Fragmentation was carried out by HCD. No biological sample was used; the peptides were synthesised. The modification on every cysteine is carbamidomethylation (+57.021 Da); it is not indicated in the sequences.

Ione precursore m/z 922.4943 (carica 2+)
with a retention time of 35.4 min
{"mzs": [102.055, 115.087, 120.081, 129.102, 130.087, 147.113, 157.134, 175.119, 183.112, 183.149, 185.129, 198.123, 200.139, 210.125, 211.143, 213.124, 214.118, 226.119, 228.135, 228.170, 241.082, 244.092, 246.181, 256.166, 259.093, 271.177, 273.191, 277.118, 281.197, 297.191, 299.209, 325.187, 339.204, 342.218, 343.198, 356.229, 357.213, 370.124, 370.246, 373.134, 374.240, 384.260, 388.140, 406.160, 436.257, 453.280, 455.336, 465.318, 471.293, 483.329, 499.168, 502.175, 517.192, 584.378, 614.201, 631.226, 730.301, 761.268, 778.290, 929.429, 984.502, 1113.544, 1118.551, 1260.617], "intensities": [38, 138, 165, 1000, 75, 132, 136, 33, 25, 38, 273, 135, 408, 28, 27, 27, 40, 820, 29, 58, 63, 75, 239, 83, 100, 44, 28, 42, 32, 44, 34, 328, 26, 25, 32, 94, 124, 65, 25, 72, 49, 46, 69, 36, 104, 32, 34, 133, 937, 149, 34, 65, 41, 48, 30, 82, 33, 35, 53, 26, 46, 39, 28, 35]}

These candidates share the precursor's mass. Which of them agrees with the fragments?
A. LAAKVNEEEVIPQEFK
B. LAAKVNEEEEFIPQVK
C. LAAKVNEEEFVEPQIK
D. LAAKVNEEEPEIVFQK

Option B, LAAKVNEEEEFIPQVK. Compare the matched b and y ions: 7 for A, 12 for B, 7 for C and 7 for D.

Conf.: secure
Labelled peaks: 129.102 y1-H2O, 471.293 y4, 325.187 internal PQV, 185.129 b2, 246.181 y2, 120.081 Imm-F, 483.329 b5, 157.134 a2, 465.318 b5-H2O, 147.113 y1, 357.213 y3-NH3, 356.229 y3-H2O, 256.166 b3, 130.087 y1-NH3, 373.134 internal NEE, 502.175 internal NEEE, 228.170 a3, 374.240 y3, 584.378 y5, 384.260 b4, 984.502 b9, 271.177 internal AAK, 1113.544 b10, 102.055 Imm-E, 406.160 internal EEF, 1260.617 b11, 299.209 internal AKV, 455.336 a5, 453.280 y4-H2O, 339.204 internal IPQ, 370.246 internal AAKV